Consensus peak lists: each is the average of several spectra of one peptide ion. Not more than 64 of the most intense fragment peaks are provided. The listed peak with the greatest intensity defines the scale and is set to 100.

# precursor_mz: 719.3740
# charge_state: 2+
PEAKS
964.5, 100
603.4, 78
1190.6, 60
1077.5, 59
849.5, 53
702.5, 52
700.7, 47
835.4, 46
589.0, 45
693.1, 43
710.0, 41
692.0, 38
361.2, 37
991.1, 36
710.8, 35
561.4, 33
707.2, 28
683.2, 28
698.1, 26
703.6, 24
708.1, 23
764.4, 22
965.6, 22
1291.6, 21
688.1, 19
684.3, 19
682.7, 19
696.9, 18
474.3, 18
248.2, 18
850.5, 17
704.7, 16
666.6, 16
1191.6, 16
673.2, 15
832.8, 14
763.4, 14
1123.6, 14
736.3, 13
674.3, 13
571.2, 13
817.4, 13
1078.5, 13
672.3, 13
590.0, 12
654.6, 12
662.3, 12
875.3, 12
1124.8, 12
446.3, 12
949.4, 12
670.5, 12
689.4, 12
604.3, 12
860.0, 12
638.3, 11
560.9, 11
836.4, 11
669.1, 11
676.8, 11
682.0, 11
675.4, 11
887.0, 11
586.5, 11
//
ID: SC(+57.02)LLDFVNQLTK
Confidence: very strong, 99%
Chemical formula: C63H104N16O20S; Explained intensity: 47%; Protein: Nucleoporin nup120 (nup120, O43044); Protein positions: 969-980
Assigned peaks: 248.2 y2 | 361.2 y3 or b3 | 446.3 a4 | 474.3 b4 | 571.2 b5-H2O | 603.4 y5 | 604.3 y5 M+1 | 702.5 y6 | 703.6 y6 M+1 | 710.0 prec-H2O 2+ | 736.3 b6 | 817.4 b7-H2O | 835.4 b7 | 836.4 b7 M+1 | 849.5 y7 | 850.5 y7 M+1 | 949.4 b8 | 964.5 y8 | 965.6 y8 M+1 | 1077.5 y9 or b9 | 1190.6 y10 or b10 | 1291.6 b11

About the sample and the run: Sample: Schizosaccharomyces pombe. Fragmentation was carried out by CID. Fragments were measured at unit resolution, so match them within 0.5 m/z.